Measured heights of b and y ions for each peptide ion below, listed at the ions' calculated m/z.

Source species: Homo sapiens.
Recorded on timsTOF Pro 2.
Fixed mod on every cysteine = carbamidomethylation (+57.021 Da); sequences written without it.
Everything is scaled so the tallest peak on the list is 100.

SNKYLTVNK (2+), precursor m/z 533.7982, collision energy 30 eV
261.16 Th / 58 [y2+]
330.18 Th / 28 [b3+]
360.22 Th / 70 [y3+]
461.27 Th / 77 [y4+]
493.24 Th / 84 [b4+]
574.36 Th / 68 [y5+]
606.32 Th / 36 [b5+]
707.37 Th / 34 [b6+]
737.42 Th / 100 [y6+]
806.44 Th / 55 [b7+]
865.51 Th / 49 [y7+]
920.48 Th / 24 [b8+]

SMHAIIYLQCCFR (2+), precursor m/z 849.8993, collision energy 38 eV
356.14 Th / 71 [b3+]
427.18 Th / 100 [b4+]
482.22 Th / 12 [y3+]
540.26 Th / 90 [b5+]
653.34 Th / 45 [b6+]
770.31 Th / 45 [y5+]
816.41 Th / 54 [b7+]
883.39 Th / 87 [y6+]
1046.45 Th / 37 [y7+]
1057.55 Th / 42 [b9+]
1159.54 Th / 49 [y8+]
1272.62 Th / 72 [y9+]
1343.66 Th / 46 [y10+]

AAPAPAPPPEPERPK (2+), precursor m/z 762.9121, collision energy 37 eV
240.13 Th / 47 [b3+]
311.17 Th / 100 [b4+]
479.26 Th / 65 [b6+]
576.31 Th / 60 [b7+]
626.36 Th / 95 [y5+]
852.46 Th / 22 [y7+]
899.46 Th / 32 [b10+]
949.51 Th / 55 [y8+]
1046.56 Th / 83 [y9+]
1117.60 Th / 67 [y10+]
1214.65 Th / 39 [y11+]
1281.66 Th / 58 [b13+]

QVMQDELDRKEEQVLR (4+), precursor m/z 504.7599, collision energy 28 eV
288.20 Th / 35 [y2+]
359.17 Th / 20 [b3+]
387.27 Th / 34 [y3+]
487.23 Th / 31 [b4+]
515.33 Th / 72 [y4+]
529.31 Th / 38 [y8++]
586.82 Th / 38 [y9++]
643.36 Th / 64 [y10++]
644.37 Th / 80 [y5+]
707.89 Th / 42 [y11++]
731.30 Th / 29 [b6+]
751.35 Th / 21 [b12++]
765.40 Th / 100 [y12++]
773.42 Th / 24 [y6+]
829.43 Th / 69 [y13++]
844.39 Th / 18 [b7+]
894.95 Th / 10 [y14++]
901.51 Th / 36 [y7+]
1115.52 Th / 12 [b9+]

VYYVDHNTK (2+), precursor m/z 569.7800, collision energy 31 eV
362.20 Th / 46 [y3+]
499.26 Th / 43 [y4+]
614.29 Th / 49 [y5+]
713.36 Th / 100 [y6+]
876.42 Th / 88 [y7+]
1039.48 Th / 9 [y8+]

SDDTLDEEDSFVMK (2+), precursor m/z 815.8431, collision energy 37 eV
318.09 Th / 100 [b3+]
377.22 Th / 58 [y3+]
419.14 Th / 58 [b4+]
524.29 Th / 48 [y4+]
532.22 Th / 65 [b5+]
611.32 Th / 68 [y5+]
647.25 Th / 40 [b6+]
726.35 Th / 26 [y6+]
855.39 Th / 42 [y7+]
905.34 Th / 21 [b8+]
984.43 Th / 31 [y8+]
1020.36 Th / 39 [b9+]
1099.46 Th / 57 [y9+]
1212.55 Th / 49 [y10+]
1313.59 Th / 43 [y11+]
1428.62 Th / 37 [y12+]

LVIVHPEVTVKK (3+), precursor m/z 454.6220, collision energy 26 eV
275.21 Th / 84 [y2+]
469.28 Th / 100 [y8++]
518.81 Th / 86 [y9++]
575.35 Th / 97 [y10++]
624.89 Th / 60 [y11++]
703.43 Th / 78 [y6+]
800.49 Th / 55 [y7+]
937.55 Th / 60 [y8+]

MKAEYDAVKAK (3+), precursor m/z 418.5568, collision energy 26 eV
218.15 Th / 83 [y2+]
331.18 Th / 50 [b3+]
346.24 Th / 50 [y3+]
397.72 Th / 53 [y7++]
445.31 Th / 90 [y4+]
460.22 Th / 49 [b4+]
497.76 Th / 70 [y9++]
516.35 Th / 48 [y5+]
561.81 Th / 100 [y10++]
631.38 Th / 77 [y6+]
794.44 Th / 52 [y7+]
923.48 Th / 83 [y8+]
994.52 Th / 35 [y9+]

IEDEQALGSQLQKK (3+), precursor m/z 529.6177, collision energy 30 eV
394.73 Th / 73 [y7++]
486.80 Th / 59 [y9++]
516.35 Th / 38 [y4+]
615.26 Th / 79 [b5+]
644.41 Th / 38 [y5+]
672.86 Th / 45 [y12++]
686.30 Th / 34 [b6+]
731.44 Th / 81 [y6+]
737.38 Th / 93 [y13++]
788.46 Th / 65 [y7+]
901.55 Th / 100 [y8+]
972.58 Th / 19 [y9+]
1100.64 Th / 20 [y10+]
1229.68 Th / 38 [y11+]

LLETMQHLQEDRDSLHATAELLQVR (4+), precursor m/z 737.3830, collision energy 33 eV
227.18 Th / 97 [b2+]
356.22 Th / 25 [b3+]
402.25 Th / 47 [y3+]
457.27 Th / 45 [b4+]
515.33 Th / 46 [y4+]
569.32 Th / 87 [y10++]
588.31 Th / 100 [b5+]
628.41 Th / 90 [y5+]
669.38 Th / 52 [y12++]
757.46 Th / 57 [y6+]
804.94 Th / 45 [y14++]
828.49 Th / 99 [y7+]
848.90 Th / 37 [b14++]
853.42 Th / 33 [b7+]
905.44 Th / 87 [b15++]
926.98 Th / 76 [y16++]
929.54 Th / 43 [y8+]
966.51 Th / 25 [b8+]
991.01 Th / 52 [y17++]
1000.58 Th / 20 [y9+]
1047.55 Th / 47 [y18++]
1060.02 Th / 69 [b18++]
1095.53 Th / 45 [b19++]
1116.08 Th / 39 [y19++]
1160.06 Th / 54 [b20++]
1223.61 Th / 27 [b10+]

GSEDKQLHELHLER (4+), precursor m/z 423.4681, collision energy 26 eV
277.66 Th / 19 [y4++]
304.16 Th / 41 [y2+]
389.13 Th / 24 [b4+]
398.72 Th / 38 [y6++]
417.25 Th / 56 [y3+]
467.25 Th / 47 [y7++]
517.23 Th / 16 [b5+]
523.79 Th / 22 [y8++]
554.30 Th / 86 [y4+]
587.82 Th / 39 [y9++]
645.28 Th / 33 [b6+]
651.87 Th / 26 [y10++]
667.39 Th / 82 [y5+]
709.38 Th / 44 [y11++]
758.37 Th / 10 [b7+]
796.43 Th / 100 [y6+]
933.49 Th / 17 [y7+]
1046.57 Th / 7 [y8+]
1137.55 Th / 5 [b10+]
1174.63 Th / 19 [y9+]

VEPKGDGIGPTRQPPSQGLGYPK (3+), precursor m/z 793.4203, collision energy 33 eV
244.17 Th / 75 [y2+]
407.23 Th / 49 [y3+]
626.31 Th / 55 [b6+]
634.36 Th / 54 [y6+]
763.41 Th / 100 [y14++]
791.92 Th / 73 [y15++]
853.44 Th / 57 [b9+]
876.97 Th / 61 [y17++]
934.49 Th / 88 [y18++]
946.50 Th / 68 [y9+]
963.00 Th / 44 [y19++]
986.52 Th / 57 [b20++]
1027.04 Th / 89 [y20++]
1043.55 Th / 40 [y10+]
1068.05 Th / 62 [b21++]
1075.57 Th / 77 [y21++]

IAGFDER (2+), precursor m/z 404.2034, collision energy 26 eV
242.15 Th / 8 [b3+]
304.16 Th / 30 [y2+]
419.19 Th / 12 [y3+]
566.26 Th / 13 [y4+]
623.28 Th / 58 [y5+]
694.32 Th / 100 [y6+]